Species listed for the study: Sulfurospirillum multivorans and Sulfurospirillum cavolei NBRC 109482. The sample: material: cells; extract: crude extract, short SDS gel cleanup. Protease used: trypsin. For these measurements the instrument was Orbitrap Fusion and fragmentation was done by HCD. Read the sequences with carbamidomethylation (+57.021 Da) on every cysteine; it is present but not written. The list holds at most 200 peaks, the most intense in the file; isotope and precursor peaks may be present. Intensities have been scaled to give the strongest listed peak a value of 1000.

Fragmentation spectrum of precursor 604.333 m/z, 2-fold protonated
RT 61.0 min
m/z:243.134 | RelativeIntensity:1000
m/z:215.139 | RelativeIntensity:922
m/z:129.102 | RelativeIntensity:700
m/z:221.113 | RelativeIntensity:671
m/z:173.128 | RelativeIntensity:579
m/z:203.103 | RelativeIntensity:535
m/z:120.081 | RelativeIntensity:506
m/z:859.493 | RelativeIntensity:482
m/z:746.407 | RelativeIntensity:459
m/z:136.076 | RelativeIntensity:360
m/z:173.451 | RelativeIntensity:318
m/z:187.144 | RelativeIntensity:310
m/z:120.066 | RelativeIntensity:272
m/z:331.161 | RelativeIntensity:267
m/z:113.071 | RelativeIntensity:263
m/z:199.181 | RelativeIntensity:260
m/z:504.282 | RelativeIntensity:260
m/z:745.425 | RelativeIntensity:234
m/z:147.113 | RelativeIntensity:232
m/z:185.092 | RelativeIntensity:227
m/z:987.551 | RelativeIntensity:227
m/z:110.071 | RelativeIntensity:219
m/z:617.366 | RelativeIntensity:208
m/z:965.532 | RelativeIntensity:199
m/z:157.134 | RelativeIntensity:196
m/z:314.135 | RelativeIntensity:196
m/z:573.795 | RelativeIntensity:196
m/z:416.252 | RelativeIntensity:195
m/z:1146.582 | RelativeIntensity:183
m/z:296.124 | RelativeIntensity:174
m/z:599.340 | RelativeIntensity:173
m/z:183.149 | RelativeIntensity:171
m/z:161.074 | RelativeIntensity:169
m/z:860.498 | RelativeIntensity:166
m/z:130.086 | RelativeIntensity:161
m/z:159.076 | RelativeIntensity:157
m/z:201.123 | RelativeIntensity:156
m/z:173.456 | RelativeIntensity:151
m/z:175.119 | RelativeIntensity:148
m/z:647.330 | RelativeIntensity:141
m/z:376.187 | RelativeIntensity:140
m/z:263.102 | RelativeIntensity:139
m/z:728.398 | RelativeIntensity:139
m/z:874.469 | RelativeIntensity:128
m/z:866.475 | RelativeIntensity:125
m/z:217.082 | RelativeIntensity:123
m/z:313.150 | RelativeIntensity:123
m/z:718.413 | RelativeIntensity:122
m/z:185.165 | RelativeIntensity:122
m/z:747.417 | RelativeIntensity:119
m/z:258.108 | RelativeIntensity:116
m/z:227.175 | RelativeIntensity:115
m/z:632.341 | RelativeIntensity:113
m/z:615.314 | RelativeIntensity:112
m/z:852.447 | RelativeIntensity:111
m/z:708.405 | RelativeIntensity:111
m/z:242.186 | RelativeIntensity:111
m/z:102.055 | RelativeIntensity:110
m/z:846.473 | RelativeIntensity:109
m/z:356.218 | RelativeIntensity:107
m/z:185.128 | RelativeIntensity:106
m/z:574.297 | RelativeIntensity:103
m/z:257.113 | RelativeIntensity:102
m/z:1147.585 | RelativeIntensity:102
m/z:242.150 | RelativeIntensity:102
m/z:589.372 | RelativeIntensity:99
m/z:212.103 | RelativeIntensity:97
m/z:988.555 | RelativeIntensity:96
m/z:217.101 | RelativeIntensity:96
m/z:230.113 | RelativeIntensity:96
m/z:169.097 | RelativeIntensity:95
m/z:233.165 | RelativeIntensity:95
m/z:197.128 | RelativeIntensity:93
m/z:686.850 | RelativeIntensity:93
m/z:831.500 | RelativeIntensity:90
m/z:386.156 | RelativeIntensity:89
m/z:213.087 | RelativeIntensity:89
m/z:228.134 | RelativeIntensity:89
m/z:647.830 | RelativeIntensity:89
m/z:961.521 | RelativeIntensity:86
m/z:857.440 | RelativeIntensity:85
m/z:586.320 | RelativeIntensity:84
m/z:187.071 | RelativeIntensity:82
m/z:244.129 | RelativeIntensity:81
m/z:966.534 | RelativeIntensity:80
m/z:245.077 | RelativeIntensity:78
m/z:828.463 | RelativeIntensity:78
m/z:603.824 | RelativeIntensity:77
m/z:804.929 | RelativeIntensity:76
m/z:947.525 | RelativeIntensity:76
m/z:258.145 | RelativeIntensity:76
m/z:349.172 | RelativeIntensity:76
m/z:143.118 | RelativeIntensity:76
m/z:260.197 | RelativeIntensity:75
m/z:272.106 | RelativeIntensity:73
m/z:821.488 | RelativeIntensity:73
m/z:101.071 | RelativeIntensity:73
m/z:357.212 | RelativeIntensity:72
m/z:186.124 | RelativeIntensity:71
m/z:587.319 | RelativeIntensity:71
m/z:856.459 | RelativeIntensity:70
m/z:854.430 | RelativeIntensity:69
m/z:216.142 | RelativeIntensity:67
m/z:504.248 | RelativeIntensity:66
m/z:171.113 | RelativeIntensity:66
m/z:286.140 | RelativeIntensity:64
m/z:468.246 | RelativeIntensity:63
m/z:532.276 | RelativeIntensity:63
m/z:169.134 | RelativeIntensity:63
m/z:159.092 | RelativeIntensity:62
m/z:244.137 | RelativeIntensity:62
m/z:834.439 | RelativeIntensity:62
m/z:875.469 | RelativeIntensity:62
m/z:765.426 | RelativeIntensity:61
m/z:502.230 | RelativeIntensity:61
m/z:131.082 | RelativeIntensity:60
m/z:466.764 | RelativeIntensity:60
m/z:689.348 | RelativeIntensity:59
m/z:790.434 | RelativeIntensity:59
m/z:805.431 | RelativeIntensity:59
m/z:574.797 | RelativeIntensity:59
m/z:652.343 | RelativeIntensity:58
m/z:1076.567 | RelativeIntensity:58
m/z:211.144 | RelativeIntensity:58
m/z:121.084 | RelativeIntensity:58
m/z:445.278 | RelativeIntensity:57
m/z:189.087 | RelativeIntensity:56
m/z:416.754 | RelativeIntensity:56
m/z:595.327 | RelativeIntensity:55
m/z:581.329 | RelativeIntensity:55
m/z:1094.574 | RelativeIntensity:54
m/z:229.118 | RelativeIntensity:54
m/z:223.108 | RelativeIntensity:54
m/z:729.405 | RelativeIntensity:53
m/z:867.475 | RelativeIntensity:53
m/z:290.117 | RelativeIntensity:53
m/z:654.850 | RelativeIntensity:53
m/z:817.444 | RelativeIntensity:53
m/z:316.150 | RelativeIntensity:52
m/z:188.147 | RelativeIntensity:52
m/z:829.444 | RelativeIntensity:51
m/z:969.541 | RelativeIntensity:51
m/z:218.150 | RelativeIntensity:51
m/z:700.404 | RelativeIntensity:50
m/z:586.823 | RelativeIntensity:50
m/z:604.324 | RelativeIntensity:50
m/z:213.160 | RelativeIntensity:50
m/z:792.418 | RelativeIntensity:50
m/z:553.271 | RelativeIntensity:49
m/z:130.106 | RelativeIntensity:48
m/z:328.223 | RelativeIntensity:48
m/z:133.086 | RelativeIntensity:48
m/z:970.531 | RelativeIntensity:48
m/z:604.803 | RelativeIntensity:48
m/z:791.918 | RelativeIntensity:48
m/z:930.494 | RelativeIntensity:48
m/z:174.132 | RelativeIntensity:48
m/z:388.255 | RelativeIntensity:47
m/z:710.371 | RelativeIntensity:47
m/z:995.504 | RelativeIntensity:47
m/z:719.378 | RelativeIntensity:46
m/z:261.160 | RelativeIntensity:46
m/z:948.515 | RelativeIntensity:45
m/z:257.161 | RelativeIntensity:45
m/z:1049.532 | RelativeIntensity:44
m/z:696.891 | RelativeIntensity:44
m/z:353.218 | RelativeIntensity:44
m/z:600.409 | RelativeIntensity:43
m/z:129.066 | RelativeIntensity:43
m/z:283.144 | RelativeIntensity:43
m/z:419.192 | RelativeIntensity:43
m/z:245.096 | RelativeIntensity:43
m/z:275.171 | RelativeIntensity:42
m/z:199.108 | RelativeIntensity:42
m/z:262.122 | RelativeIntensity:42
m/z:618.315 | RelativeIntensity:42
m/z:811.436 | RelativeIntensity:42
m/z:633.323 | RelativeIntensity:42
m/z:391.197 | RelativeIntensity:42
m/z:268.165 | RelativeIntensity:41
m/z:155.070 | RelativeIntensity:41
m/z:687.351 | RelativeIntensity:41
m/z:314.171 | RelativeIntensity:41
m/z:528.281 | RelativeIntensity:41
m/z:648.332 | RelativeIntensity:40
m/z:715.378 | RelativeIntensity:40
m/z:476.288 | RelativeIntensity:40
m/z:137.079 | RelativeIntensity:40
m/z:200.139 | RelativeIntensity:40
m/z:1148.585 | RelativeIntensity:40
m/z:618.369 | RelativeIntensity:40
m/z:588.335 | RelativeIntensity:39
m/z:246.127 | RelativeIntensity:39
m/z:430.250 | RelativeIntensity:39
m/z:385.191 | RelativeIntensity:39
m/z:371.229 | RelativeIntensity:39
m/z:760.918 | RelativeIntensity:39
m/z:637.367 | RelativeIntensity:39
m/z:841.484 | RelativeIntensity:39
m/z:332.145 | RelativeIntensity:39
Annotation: y1 +T = 120.066 | y2 +T = 221.113 | y3 +Q = 349.172 | y7 = 852.447 | y8 +I = 965.532 | y9 +E = 1094.574 | b2 +IE = 243.134 | b3 +I = 356.218 | b5 +KD = 599.340 | b6 +F = 746.407 | b7 +I = 859.493 | b7++ = 430.250 | b8 +Q = 987.551 | y1-H2O = 102.055 | y2-H2O = 203.103 | y3-H2O = 331.161 | y3-NH3 = 332.145 | y7-H2O = 834.439 | y8-H2O = 947.525 | y9-H2O = 1076.567 | b5-H2O = 581.329 | b6-H2O = 728.398 | b7-H2O = 841.484 | b8-H2O = 969.541 | b8-NH3 = 970.531 | a2 = 215.139 | a3 = 328.223 | a6 = 718.413 | a7 = 831.500 | precursor-H2O++ = 595.327 | EIK-H2O internal = 353.218 | IKD internal = 357.212 | EIK internal = 371.229 | DFI internal = 376.187 | KDF internal = 391.197 | DFIQ internal = 504.248 | IKDF internal = 504.282 | imm Q = 101.071 | imm F = 120.081 | imm F isotope = 121.084 | a2 isotope = 216.142 | b2 isotope = 244.137 | b6-H2O isotope = 729.405 | b6 isotope = 747.417 | b7 isotope = 860.498 | y8 isotope = 966.534 | b8 isotope = 988.555
Likeliest peptide: IEIKDFIQTT [0.99]
Modified residues: none | Intensity explained: 37% | Bonds covered: 8 of 9 | Protein match: FMN-binding protein (SMUL_1269, A0AA86AKM2) | Organism: Sulfurospirillum multivorans